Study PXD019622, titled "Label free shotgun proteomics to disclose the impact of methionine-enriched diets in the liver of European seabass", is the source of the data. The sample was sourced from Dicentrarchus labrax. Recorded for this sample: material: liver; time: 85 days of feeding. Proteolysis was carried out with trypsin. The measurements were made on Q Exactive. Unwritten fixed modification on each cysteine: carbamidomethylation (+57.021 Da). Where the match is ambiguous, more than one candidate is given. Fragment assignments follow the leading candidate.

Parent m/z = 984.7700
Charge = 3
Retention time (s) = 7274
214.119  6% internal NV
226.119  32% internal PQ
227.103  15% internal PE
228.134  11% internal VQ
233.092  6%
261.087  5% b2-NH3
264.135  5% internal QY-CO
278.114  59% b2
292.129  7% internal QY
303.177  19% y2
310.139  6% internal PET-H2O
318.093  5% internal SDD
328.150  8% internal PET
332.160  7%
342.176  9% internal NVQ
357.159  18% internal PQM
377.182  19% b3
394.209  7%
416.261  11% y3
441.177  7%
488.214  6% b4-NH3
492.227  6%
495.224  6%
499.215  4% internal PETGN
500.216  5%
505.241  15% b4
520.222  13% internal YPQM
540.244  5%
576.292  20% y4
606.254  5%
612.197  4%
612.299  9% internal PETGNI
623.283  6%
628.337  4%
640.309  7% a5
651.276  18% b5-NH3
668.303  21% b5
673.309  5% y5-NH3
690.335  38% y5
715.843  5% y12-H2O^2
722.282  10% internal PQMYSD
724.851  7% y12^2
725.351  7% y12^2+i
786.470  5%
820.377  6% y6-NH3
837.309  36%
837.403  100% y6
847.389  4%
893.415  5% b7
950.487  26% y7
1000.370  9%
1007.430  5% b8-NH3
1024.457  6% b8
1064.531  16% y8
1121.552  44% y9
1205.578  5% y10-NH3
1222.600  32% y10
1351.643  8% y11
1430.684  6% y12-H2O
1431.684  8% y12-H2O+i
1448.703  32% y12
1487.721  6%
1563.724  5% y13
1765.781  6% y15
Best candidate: YNVQYPQMYSDDPETGNIFNCIQR
Certainty: 0.99
Modified residues: only the fixed ones
Formula: C128H186N34O43S2
Calculated monoisotopic mass: 2951.2854 Da
Mass error: +0.9 ppm
Matched intensity: 85%
Bond coverage: 19 of 23
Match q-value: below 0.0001
Protein's organism: Dicentrarchus labrax
Observed mass: 2951.288 Da
Order not fixed by the main ion series: Y1-N2, P6-Q7, S10-D11, Q23-R24